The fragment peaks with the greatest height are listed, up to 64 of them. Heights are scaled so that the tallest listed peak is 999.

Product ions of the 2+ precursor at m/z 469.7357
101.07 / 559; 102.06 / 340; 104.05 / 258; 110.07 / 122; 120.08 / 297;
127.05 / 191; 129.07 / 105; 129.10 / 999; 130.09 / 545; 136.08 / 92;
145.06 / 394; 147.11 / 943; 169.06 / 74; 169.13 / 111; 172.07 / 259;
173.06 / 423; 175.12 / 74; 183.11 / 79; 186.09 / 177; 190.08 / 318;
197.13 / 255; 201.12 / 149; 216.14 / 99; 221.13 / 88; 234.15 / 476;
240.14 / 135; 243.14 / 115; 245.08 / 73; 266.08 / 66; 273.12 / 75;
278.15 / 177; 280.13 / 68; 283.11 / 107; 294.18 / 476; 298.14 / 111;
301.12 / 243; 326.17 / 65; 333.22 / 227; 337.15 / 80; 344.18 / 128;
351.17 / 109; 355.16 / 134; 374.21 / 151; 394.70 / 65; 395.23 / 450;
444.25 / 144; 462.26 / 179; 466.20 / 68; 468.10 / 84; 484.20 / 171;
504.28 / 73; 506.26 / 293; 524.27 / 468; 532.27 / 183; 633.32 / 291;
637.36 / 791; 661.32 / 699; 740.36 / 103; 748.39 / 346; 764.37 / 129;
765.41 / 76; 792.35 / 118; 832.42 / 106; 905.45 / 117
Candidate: DGQLETFK isolated at M+1
Assignment confidence: 0.90
Also possible: RFPMEMK (0.05)
PTMs: none
Elemental formula: C41H64N10O15
Calculated mass: 936.4553 Da
Share of listed intensity explained: 57%
Bonds covered: 6 of 7
Observed mass: 937.457 Da (M+1 peak)
Order not fixed by the main ion series: D1-G2
Interpreted peaks, taking the likeliest candidate:
y1-H2O: 129.10
y1: 147.11
y5: 637.36
immonium Q: 101.07
y1-NH3: 130.09
y2: 294.18
y4: 524.27
y3: 395.23
b2: 173.06
a2: 145.06
y6-NH3: 748.39
immonium E: 102.06
immonium F: 120.08
y4-H2O: 506.26
b3: 301.12
int GQ: 186.09
y6-H2O^2: 374.21
int LET: 344.18
int LE: 243.14
b3-H2O: 283.11
y6: 765.41
a3: 273.12
int LET-H2O: 326.17

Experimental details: Sample species: Saccharomyces cerevisiae. Enzymatic digestion was performed using trypsin. Fragmentation mode: HCD.